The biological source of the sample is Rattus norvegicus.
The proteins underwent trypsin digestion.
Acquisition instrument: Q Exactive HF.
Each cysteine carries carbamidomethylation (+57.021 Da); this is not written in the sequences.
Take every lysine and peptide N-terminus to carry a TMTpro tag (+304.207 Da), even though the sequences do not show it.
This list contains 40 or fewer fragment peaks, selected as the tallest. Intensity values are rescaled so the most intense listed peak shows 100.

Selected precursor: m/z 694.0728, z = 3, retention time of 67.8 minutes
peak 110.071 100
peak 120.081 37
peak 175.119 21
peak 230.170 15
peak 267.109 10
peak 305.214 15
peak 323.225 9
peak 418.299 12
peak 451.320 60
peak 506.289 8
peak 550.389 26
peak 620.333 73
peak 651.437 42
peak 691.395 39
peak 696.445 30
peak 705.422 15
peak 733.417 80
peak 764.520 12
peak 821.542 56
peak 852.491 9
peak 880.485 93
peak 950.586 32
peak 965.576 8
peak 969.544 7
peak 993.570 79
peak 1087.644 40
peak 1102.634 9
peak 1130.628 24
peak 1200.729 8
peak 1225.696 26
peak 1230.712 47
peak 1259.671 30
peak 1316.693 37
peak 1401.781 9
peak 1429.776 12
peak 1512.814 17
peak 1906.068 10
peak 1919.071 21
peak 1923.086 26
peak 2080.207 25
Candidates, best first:
1. SNNIFLHEGLTVK | 99%
Modifications: only the fixed ones
Intensity explained: 79%
Bonds covered: 11 of 12
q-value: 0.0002
Neutral mass: 2079.197 Da
Residues whose order the peaks leave open: S1-N2
Annotation: immonium H 110.071, immonium F 120.081, internal-HE 267.109, cleaved tag 305.214, y1 451.320, b2 506.289, y2 550.389, b3 620.333, y3 651.437, a4 705.422, b4 733.417, y4 764.520, y5 821.542, a5 852.491, b5 880.485, y6 950.586, a6 965.576, b6 993.570, y7 1087.644, a7 1102.634, b7 1130.628, y8 1200.729, b8 1259.671, b9 1316.693, a10 1401.781, b10 1429.776, b11-H2O 1512.814, p 2080.207